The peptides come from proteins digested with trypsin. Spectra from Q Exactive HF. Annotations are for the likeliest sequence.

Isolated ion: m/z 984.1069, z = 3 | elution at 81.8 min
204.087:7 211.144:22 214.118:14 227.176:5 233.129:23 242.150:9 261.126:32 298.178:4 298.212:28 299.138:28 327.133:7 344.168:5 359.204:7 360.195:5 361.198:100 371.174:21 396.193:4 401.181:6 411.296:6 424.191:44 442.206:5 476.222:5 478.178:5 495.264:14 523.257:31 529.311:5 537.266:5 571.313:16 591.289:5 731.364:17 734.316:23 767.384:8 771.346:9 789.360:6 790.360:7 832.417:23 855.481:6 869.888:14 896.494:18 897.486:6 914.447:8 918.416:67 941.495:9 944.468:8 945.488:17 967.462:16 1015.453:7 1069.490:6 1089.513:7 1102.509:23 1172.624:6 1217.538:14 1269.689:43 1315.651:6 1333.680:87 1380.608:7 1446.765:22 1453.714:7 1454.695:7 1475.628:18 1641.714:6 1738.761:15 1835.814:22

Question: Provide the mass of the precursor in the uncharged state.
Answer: 2949.299 Da; that is (m/z − 1.00728) times 3.

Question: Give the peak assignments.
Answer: 211.14: int(PL) | 299.14: a2 | 327.13: b2 | 344.17: y2-NH3 | 361.20: y2 | 371.17: int(PLC(+57.02)) | 396.19: a3 | 424.19: b3 | 476.22: y3 | 478.18: int(C(+57.02)GPY) | 523.26: y7++ | 537.27: b4 | 767.38: y5 | 869.89: y14++ | 914.45: y6 | 918.42: y15++ | 1102.51: y8 | 1217.54: y9 | 1380.61: y10 | 1641.71: y13 | 1738.76: y14 | 1835.81: y15

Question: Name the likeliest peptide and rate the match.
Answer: YYPLC(+57.02)GPYTPPGGFYDGMFYKDWR - high

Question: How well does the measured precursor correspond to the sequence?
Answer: Calculation gives m/z 984.1050, hence an error of +2.0 ppm.